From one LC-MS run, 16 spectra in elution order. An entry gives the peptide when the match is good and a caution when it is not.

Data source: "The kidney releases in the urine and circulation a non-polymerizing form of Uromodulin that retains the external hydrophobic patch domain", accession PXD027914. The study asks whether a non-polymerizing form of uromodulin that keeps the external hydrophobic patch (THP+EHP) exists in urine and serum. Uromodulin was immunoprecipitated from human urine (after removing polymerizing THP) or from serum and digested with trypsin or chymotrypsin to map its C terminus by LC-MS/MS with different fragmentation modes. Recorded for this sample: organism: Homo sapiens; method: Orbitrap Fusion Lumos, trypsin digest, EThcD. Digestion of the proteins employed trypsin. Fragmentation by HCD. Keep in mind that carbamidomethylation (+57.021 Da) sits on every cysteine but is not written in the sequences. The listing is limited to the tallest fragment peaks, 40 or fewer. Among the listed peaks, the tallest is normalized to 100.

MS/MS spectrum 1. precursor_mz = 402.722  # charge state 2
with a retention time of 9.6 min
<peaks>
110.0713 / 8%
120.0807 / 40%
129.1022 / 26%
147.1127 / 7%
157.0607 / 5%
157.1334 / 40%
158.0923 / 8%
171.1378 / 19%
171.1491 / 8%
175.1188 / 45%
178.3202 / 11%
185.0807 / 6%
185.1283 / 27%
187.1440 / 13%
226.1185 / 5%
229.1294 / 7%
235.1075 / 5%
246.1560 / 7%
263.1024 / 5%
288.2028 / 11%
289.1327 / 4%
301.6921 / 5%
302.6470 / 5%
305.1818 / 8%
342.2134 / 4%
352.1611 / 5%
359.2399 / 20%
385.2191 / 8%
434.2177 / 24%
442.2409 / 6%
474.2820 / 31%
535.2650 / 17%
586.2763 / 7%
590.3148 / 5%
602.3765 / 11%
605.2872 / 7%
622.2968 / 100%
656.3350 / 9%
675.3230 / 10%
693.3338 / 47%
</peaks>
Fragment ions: no ion series assigned
Suggested sequence: unassigned

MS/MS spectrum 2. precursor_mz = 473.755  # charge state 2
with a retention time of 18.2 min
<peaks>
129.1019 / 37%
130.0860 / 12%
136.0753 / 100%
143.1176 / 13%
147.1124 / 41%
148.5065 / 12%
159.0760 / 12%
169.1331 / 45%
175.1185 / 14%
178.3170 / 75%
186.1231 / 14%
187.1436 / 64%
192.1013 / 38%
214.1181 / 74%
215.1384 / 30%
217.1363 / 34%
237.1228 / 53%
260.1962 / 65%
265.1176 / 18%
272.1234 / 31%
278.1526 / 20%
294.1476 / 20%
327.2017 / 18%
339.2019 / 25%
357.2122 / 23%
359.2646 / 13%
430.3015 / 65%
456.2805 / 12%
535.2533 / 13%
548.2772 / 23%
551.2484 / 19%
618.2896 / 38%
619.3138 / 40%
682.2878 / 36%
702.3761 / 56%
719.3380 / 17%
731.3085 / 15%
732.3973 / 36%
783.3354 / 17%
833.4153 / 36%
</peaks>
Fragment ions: 260.1962 y2, 702.3761 y6, 147.1124 y1, 129.1019 y1-18, 833.4153 y7, 217.1363 a2, 130.0860 y1-17
Suggested sequence: LMEQQGIK (long shot, 35%) / LMEQQGLK (long shot, 35%)

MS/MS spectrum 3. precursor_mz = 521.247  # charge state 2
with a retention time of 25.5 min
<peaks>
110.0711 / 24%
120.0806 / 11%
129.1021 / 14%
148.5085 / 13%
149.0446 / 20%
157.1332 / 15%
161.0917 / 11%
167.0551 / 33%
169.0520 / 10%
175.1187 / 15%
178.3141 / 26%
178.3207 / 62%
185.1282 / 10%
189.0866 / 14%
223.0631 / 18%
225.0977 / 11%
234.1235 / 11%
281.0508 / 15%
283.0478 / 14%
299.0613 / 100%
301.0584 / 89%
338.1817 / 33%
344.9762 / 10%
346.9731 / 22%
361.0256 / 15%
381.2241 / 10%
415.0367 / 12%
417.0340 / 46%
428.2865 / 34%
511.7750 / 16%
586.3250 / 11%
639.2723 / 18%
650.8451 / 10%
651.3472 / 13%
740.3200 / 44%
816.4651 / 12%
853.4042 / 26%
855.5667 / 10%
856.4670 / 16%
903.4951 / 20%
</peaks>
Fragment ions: 740.3200 y6, 338.1817 y2, 853.4042 y7, 639.2723 y5, 175.1187 y1, 189.0866 b2, 161.0917 a2
Suggested sequence: STLTDADYR (very likely, 90%)

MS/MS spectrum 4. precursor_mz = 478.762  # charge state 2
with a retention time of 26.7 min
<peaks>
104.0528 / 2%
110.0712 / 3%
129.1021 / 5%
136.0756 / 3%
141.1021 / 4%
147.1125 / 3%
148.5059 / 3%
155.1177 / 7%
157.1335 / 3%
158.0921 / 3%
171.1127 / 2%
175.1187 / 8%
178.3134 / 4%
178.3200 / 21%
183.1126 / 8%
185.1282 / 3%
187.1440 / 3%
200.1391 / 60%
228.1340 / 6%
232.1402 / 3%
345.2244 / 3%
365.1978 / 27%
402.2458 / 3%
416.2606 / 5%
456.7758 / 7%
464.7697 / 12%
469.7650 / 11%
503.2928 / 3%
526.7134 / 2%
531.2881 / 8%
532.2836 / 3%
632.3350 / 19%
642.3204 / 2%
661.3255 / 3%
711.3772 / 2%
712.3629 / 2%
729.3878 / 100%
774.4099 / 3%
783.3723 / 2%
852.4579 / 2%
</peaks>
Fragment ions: 729.3878 y6, 200.1391 a2, 365.1978 y6(2+), 632.3350 y5, 175.1187 y1, 531.2881 y4, 228.1340 b2, 158.0921 y1-17, 402.2458 y3, 711.3772 y6-18, 712.3629 y6-17
Suggested sequence: NIPTENIR (very likely, 85%)

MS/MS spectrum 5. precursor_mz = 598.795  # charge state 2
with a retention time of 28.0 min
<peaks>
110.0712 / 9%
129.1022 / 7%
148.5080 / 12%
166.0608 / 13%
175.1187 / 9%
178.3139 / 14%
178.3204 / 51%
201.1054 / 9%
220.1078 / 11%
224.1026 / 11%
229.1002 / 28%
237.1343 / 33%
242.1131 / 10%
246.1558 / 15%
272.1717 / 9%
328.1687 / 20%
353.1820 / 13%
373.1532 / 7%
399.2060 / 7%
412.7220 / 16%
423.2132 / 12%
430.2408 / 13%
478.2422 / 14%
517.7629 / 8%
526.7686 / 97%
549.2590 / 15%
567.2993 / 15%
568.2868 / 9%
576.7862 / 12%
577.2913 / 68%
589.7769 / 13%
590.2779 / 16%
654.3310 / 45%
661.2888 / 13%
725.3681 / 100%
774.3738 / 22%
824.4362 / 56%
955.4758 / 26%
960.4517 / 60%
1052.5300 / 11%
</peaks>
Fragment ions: 960.4517 y8, 237.1343 b2, 774.3738 y7, 590.2779 p-17(2+), 246.1558 y2, 549.2590 y9(2+), 661.2888 y6, 423.2132 b3, 175.1187 y1, 110.0712 Imm-H
Suggested sequence: VHWLANDDAR (very likely, 95%)

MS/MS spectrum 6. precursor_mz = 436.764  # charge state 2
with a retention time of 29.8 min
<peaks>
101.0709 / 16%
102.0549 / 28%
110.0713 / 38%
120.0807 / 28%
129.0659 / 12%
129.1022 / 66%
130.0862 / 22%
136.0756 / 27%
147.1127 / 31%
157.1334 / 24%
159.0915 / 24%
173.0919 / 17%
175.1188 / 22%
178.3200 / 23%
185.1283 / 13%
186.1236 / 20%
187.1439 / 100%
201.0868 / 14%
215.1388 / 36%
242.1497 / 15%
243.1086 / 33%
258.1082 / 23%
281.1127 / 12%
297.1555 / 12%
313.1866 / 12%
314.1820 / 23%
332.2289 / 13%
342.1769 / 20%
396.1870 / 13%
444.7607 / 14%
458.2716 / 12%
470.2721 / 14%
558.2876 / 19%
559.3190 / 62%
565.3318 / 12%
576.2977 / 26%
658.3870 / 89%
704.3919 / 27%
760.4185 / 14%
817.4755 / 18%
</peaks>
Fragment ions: 187.1439 a2, 658.3870 y6, 559.3190 y5, 215.1388 b2, 175.1188 y1, 458.2716 y4
Suggested sequence: TLVTSPVR (likely, 80%)

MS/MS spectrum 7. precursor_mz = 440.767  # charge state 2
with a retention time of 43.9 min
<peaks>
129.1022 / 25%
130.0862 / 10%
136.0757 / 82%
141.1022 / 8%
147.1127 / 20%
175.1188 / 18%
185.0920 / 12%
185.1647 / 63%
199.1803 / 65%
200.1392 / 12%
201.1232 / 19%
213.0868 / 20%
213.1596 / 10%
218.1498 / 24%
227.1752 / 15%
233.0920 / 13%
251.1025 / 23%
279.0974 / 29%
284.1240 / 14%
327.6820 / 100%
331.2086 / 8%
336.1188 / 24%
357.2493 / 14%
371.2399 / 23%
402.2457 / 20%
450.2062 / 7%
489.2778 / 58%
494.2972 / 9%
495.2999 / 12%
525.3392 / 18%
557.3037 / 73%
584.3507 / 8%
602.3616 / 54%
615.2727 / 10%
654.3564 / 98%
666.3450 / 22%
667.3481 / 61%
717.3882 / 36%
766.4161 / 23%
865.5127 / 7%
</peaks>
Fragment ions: 327.6820 y6(2+), 654.3564 y6, 557.3037 y5, 199.1803 a2, 371.2399 y3, 175.1188 y1, 227.1752 b2, 284.1240 internal PDA
Suggested sequence: LLPDAPVR (toss-up, 45%)
Apparently also in the isolation window: YDLSAVGR, charge 2, m/z 440.73; its peaks: 279.0974 b2, 331.2086 y3, 402.2457 y4, 489.2778 y5, 602.3616 y6, 717.3882 y7

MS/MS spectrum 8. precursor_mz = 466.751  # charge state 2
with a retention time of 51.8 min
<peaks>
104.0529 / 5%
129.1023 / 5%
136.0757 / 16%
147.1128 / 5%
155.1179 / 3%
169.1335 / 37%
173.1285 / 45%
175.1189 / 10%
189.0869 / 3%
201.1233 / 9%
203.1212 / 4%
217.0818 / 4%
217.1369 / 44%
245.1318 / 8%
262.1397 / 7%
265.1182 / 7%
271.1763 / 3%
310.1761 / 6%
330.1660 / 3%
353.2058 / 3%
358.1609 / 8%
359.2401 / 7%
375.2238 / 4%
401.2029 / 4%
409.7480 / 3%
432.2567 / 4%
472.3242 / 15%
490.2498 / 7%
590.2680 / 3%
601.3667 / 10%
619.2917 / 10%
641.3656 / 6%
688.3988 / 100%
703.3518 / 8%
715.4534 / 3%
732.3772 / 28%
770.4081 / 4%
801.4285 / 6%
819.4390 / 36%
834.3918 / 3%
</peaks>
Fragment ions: 173.1285 a2, 732.3772 y6, 619.2917 y5, 201.1233 b2, 358.1609 internal IED, 262.1397 y2, 490.2498 y4, 129.1023 y1-18, 147.1128 y1, 375.2238 y3
Suggested sequence: SIIEDIDK (very likely, 95%)
Apparently also in the isolation window: IMSEIAIR, charge 2, m/z 466.77; its peaks: 175.1189 y1, 245.1318 b2, 359.2401 y3, 472.3242 y4, 601.3667 y5, 688.3988 y6, 819.4390 y7

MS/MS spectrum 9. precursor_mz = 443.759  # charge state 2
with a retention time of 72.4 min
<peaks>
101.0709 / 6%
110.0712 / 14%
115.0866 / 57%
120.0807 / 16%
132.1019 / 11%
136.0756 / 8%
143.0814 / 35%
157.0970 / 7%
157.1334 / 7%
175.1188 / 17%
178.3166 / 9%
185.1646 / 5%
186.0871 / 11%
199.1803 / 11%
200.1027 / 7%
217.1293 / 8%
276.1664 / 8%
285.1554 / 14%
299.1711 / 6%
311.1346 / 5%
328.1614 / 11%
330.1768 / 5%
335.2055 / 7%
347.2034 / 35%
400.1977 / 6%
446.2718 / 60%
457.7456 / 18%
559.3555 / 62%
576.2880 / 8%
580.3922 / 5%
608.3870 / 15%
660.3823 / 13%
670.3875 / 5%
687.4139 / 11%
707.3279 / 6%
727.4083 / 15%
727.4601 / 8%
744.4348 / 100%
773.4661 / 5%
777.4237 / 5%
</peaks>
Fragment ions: 559.3555 y5, 446.2718 y4, 347.2034 y3, 175.1188 y1, 328.1614 b3, 687.4139 y6, 335.2055 y6-18(2+), 200.1027 b2, 101.0709 a1, 330.1768 y3-17, 311.1346 b3-17, 670.3875 y6-17
Suggested sequence: QAQLVTAR (very likely, 90%)

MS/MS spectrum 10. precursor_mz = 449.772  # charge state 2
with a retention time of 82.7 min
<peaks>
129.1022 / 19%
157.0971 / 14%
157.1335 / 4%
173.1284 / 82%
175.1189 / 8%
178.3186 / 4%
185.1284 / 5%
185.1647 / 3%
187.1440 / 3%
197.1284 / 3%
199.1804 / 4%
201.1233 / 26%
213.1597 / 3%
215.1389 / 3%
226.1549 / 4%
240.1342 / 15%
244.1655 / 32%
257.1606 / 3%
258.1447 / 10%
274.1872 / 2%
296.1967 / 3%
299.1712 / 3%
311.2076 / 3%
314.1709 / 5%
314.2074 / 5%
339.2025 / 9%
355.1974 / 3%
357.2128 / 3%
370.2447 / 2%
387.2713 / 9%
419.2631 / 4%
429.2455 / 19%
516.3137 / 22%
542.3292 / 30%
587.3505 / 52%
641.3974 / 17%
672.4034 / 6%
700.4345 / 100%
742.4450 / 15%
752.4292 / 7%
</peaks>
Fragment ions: 244.1655 y2, 542.3292 y5, 429.2455 y4, 129.1022 y1-18, 641.3974 y6, 240.1342 b3-18, 258.1447 b3, 339.2025 b4-18, 752.4292 b8, 226.1549 y2-18, 299.1712 internal LAN, 357.2128 b4
Suggested sequence: GISVLANPK (toss-up, 55%) / GVISLANPK (long shot, 10%) / GTVVLKPQG (long shot, 10%) / GIVSLANPK (long shot, 5%)

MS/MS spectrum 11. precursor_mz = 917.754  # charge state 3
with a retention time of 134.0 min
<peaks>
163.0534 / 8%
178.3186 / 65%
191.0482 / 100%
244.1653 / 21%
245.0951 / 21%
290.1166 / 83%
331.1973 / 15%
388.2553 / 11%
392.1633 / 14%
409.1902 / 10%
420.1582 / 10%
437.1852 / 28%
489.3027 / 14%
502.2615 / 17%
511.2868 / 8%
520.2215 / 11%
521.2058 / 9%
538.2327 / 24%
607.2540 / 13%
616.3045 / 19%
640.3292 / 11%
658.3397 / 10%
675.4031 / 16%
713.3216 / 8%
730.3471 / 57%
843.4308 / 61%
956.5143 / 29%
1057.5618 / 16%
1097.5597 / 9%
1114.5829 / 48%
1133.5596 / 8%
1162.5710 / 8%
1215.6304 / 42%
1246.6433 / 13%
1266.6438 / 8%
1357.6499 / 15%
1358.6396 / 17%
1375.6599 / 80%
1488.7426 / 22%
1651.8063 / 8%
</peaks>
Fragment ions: no ion series assigned
Suggested sequence: no confident match

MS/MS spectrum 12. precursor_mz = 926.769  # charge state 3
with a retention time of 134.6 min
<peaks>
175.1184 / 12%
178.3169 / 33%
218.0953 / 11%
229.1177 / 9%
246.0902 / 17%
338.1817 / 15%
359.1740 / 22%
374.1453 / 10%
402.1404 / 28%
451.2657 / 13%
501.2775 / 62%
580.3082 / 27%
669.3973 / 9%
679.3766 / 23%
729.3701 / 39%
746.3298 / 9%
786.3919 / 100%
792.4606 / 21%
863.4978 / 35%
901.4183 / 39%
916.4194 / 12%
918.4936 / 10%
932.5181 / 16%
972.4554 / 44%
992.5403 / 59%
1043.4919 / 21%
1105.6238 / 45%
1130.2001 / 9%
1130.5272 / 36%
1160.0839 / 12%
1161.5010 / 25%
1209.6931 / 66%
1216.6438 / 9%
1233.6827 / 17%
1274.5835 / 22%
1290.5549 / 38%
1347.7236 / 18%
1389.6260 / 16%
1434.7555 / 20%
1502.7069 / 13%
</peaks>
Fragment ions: no ion series assigned
Suggested sequence: no reliable match
Several fragments fit a peptide of similar m/z: NMITGAAQMDGAILVCSAADGPMPQTR, charge 3, m/z 926.10; its peaks: 175.1184 y1, 246.0902 b2, 359.1740 b3, 501.2775 y4, 729.3701 y6, 786.3919 y7, 901.4183 y8, 972.4554 y9, 1043.4919 y10, 1130.5272 y11, 1161.5010 b12, 1274.5835 b13, 1290.5549 y12, 1389.6260 y13, 1502.7069 y14

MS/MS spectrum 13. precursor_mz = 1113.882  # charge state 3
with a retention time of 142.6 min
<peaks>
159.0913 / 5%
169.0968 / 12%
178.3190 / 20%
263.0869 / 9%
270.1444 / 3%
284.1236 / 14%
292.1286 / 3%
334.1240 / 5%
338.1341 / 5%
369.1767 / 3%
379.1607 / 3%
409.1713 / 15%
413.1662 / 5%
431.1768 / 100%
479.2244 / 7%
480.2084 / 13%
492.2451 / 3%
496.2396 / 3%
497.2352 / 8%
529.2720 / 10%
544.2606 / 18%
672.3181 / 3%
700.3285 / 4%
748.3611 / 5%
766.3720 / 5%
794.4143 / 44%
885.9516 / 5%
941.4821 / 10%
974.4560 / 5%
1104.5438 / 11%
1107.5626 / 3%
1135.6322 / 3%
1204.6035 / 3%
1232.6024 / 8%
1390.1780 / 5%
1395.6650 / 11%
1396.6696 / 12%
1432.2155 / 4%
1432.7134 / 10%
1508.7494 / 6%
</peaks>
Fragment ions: 431.1768 y4, 544.2606 y5, 409.1713 b4-17, 284.1236 internal PAD, 480.2084 b5-17, 169.0968 internal AP, 263.0869 y2, 497.2352 b5, 479.2244 b5-18, 159.0913 Imm-W, 748.3611 b8-18, 338.1341 b3-17, 413.1662 y4-18, 766.3720 b8, 1390.1780 b25-17(2+), 885.9516 b17-17(2+), 974.4560 b10-18, 334.1240 y3, 1107.5626 b21-18(2+), 379.1607 internal SYQ, 496.2396 internal PATPE, 270.1444 internal PAT, 292.1286 internal YQ, 369.1767 internal PEAA, 672.3181 y6, 492.2451 internal SYQL
Suggested sequence: QPEAAPATPEPIKTEQVLTETWSYQLPADE (toss-up, 60%)

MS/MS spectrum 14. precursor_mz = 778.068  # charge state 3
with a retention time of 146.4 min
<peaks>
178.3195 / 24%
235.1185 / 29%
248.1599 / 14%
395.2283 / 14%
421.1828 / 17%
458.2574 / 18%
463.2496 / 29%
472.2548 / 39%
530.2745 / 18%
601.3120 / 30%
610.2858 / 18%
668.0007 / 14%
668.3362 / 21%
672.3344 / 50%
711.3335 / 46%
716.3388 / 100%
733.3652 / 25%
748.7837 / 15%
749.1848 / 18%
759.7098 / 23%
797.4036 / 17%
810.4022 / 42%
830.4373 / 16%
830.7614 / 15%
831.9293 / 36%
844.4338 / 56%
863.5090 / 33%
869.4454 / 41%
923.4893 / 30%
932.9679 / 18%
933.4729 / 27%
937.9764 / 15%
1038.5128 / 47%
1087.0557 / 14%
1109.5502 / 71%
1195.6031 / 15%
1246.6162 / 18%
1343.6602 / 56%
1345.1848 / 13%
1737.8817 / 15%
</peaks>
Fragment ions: no ion series assigned
Suggested sequence: no confident match

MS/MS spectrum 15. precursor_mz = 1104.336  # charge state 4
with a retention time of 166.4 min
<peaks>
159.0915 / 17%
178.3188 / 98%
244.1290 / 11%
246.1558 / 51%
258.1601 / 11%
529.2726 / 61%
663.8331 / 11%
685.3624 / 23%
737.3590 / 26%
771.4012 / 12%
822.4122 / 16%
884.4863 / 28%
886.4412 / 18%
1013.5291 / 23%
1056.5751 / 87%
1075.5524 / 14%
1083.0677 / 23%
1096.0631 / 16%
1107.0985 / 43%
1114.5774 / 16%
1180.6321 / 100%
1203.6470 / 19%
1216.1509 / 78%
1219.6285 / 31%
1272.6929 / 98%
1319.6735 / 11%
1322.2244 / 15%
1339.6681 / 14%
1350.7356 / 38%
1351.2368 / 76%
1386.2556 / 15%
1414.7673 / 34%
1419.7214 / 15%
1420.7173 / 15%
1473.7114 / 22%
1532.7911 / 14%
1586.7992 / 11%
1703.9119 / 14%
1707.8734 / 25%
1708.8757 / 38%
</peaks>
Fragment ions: no ion series assigned
Suggested sequence: no confident match

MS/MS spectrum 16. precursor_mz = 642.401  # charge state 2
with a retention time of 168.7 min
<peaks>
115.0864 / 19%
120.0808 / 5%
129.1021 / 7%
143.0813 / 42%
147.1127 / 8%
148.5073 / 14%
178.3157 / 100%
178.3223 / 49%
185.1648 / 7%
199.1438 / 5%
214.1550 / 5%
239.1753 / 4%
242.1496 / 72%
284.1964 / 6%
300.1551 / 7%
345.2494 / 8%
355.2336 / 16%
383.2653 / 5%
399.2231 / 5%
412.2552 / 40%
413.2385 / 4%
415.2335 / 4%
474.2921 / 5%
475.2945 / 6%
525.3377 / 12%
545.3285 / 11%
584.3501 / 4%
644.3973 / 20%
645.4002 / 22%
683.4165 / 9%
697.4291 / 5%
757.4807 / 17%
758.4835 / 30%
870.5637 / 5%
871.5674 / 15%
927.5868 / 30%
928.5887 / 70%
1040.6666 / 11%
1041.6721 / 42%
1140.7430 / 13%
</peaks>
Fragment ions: no ion series assigned
Suggested sequence: unknown